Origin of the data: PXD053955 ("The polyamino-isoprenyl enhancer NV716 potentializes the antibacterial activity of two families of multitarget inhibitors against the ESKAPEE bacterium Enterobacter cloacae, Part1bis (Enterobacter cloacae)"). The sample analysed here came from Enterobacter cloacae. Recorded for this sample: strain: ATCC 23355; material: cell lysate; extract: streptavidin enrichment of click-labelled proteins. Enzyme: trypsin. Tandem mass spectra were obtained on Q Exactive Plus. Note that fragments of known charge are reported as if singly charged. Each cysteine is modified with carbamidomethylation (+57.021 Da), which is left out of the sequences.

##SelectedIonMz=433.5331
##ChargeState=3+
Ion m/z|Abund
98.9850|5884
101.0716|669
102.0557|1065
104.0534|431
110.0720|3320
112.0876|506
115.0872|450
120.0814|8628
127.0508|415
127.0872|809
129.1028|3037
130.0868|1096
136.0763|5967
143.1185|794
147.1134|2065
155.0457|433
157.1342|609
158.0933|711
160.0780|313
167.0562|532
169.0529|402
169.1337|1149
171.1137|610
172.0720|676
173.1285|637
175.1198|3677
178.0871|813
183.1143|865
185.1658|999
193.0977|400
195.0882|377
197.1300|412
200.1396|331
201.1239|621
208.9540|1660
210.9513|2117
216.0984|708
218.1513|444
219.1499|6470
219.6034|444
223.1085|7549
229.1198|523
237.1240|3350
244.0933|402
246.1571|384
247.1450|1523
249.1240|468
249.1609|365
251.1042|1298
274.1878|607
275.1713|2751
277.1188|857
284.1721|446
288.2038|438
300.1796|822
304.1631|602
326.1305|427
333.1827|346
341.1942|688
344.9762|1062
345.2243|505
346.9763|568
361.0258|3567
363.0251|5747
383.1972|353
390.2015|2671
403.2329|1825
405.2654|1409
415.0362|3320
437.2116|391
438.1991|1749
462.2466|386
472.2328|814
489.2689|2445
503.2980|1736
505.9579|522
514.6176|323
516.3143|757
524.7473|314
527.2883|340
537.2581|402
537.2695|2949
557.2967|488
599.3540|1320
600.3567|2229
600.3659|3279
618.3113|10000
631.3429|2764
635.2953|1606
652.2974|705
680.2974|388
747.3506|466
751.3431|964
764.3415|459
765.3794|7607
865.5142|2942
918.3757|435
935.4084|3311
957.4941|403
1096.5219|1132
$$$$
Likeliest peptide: SYIGNEYMGHK (confidence 99%)
PTMs: none; Molecular formula: C57H83N15O18S; Calculated monoisotopic mass: 1297.5761 Da; Precursor error: +1.0 ppm; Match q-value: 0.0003; Observed mass: 1297.577 Da; Order not shown by the fragments: S1-Y2, G4-N5
Peaks accounted for: {"y1": 147.1134, "y2": 284.1721, "y3": 341.1942, "y4": 472.2328, "y5": 635.2953, "y6": 764.3415, "y8": 935.4084, "y9^2+": 524.7473, "b2": 251.1042, "y1-H2O": 129.1028, "y1-NH3": 130.0868, "y8-NH3": 918.3757, "a2": 223.1085, "E immonium": 102.0557, "M immonium": 104.0534, "H immonium": 110.0720, "Y immonium": 136.0763}